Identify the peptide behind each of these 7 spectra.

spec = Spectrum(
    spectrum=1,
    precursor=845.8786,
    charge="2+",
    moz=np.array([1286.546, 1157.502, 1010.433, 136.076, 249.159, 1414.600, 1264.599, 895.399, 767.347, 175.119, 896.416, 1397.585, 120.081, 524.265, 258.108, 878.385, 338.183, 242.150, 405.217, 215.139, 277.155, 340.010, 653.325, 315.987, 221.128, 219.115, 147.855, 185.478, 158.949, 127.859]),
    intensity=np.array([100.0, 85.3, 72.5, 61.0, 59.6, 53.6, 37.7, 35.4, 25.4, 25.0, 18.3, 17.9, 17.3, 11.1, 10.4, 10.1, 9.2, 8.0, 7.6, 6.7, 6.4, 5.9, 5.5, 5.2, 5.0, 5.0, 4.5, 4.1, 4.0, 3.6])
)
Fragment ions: 175.12 (y1), 338.18 (y2), 524.27 (y3), 767.35 (y5), 895.40 (y6), 1010.43 (y7), 1157.50 (y8), 1286.55 (y9), 1414.60 (y10), 277.16 (b2), 405.22 (b3), 878.39 (y6-NH3), 1397.59 (y10-NH3), 249.16 (a2), 242.15 (internal LQ), 258.11 (internal QE), 120.08 (immonium F), 136.08 (immonium Y)
Likeliest peptide: YLQEFDQNEWYR
ID confidence: confident

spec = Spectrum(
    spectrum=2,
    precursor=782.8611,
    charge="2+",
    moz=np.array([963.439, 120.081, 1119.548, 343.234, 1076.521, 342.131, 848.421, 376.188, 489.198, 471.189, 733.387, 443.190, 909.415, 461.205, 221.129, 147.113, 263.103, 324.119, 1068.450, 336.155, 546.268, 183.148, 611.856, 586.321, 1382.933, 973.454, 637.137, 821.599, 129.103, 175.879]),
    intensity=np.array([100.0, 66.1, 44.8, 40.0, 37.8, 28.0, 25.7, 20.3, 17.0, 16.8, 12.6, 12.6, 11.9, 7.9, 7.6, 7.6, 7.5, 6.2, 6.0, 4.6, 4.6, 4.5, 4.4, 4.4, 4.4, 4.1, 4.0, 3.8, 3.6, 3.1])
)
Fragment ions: 147.11 (y1), 343.23 (y3), 586.32 (y5), 733.39 (y6), 848.42 (y7), 963.44 (y8), 1076.52 (y9), 342.13 (b3), 489.20 (b4), 129.10 (y1-H2O), 324.12 (b3-H2O), 471.19 (b4-H2O), 461.21 (a4), 263.10 (internal DF), 376.19 (internal FLD), 120.08 (immonium F)
Likeliest peptide: [Gln->pyro-Glu]-QETFLDDFNEPVK
ID confidence: confident

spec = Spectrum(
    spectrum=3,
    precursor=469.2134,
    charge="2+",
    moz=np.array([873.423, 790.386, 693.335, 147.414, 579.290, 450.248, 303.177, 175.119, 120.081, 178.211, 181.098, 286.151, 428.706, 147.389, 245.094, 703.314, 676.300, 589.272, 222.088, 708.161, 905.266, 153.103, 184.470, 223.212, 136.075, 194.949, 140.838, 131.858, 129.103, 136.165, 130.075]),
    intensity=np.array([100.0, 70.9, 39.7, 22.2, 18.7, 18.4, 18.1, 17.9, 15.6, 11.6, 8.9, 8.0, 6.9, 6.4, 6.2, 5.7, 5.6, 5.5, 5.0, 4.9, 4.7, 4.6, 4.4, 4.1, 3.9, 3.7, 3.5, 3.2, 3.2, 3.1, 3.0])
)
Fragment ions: 175.12 (y1), 303.18 (y2), 450.25 (y3), 579.29 (y4), 693.34 (y5), 790.39 (y6), 245.09 (b2), 286.15 (y2-NH3), 676.30 (y5-NH3), 181.10 (b2-CH4SO), 120.08 (immonium F)
Likeliest peptide: M[Oxidation]PNEFQR
ID confidence: confident

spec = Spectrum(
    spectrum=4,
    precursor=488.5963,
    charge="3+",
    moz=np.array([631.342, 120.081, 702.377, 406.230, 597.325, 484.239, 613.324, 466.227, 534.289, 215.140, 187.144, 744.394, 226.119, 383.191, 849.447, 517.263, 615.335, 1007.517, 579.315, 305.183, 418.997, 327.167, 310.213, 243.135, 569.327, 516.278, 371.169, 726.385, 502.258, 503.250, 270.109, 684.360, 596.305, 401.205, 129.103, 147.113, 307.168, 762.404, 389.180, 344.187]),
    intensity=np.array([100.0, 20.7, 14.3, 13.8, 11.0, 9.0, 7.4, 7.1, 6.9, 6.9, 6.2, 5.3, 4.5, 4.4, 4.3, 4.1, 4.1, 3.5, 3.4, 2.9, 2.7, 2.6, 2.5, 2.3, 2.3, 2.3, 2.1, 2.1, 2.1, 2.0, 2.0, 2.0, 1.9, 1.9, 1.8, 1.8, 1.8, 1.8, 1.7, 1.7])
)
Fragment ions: 147.11 (y1), 305.18 (y3), 406.23 (y4), 534.29 (y5), 631.34 (y6), 702.38 (y7), 849.45 (y8), 1007.52 (y10), 215.14 (b2), 615.34 (b6), 762.40 (b7), 129.10 (y1-H2O), 516.28 (y5-H2O), 517.26 (y5-NH3), 307.17 (y6-H2O^2), 310.21 (b3-H2O), 597.33 (b6-H2O), 744.39 (b7-H2O), 187.14 (a2), 226.12 (internal PQ), 243.14 (internal LE), 327.17 (internal PQT), 401.21 (internal TLEG), 120.08 (immonium F)
Likeliest peptide: ITLEGTFAPQTGTK
ID confidence: confident

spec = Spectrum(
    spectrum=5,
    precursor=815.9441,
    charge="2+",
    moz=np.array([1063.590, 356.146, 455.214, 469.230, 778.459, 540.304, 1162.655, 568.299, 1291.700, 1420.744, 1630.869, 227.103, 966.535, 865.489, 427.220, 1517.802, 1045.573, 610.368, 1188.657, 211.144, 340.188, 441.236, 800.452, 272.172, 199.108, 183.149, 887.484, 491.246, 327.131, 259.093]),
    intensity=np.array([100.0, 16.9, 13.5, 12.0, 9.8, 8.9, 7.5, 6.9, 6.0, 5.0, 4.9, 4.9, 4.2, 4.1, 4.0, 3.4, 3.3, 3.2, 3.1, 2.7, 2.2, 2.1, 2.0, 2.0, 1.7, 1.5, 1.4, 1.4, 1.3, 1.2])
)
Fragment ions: 272.17 (y2), 610.37 (y5), 778.46 (y7), 865.49 (y8), 966.54 (y9), 1063.59 (y10), 1162.66 (y11), 1291.70 (y12), 1420.74 (y13), 1517.80 (y14), 211.14 (b2), 340.19 (b3), 469.23 (b4), 568.30 (b5), 1045.57 (y10-H2O), 183.15 (a2), 441.24 (a4), 540.30 (a5), 199.11 (internal PT), 227.10 (internal PE), 259.09 (internal EE), 356.15 (internal PEE), 427.22 (internal EVPT), 455.21 (internal PEEV)
Likeliest peptide: IPEEVPTSPAPQIPR
ID confidence: confident

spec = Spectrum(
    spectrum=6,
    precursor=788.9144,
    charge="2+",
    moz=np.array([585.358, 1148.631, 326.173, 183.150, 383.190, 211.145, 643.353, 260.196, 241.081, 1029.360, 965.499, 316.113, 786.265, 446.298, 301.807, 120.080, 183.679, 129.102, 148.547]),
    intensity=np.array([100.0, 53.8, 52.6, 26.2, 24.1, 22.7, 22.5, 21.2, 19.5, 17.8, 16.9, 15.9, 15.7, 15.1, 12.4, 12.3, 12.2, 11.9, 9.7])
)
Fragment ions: 260.20 (y2), 446.30 (y4), 1148.63 (y10), 316.11 (b3), 129.10 (y1-H2O), 241.08 (b2-H2O), 120.08 (immonium F)
Likeliest peptide: EEGLGQQELFSVLK
ID confidence: fairly confident

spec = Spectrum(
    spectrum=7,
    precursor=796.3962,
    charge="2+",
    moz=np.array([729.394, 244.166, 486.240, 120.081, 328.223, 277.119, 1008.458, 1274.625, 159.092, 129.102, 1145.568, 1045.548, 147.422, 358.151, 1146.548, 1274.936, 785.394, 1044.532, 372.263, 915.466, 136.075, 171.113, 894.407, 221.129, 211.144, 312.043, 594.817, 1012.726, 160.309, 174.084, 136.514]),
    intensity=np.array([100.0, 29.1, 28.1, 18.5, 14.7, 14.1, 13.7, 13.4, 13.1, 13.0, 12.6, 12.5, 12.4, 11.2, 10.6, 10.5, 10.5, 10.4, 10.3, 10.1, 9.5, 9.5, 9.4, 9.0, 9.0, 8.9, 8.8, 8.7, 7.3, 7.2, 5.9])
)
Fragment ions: 244.17 (y2), 372.26 (y3), 729.39 (y6), 915.47 (y7), 1044.53 (y8), 1145.57 (y9), 1274.63 (y10), 171.11 (b2), 129.10 (y1-H2O), 277.12 (internal FE), 486.24 (internal PEMK), 120.08 (immonium F), 159.09 (immonium W)
Likeliest peptide: VAFETEWPEMKPK
ID confidence: confident

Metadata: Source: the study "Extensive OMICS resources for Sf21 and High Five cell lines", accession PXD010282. The study's record names Spodoptera frugiperda and Trichoplusia ni. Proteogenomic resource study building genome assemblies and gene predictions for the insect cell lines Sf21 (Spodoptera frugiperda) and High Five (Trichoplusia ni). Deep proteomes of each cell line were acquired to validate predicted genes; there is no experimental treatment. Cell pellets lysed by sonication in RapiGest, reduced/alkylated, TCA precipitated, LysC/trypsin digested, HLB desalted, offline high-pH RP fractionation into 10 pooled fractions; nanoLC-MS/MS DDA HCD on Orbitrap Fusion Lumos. The proteins had been digested by trypsin. The software merged each recognised isotope cluster into one peak at charge 1.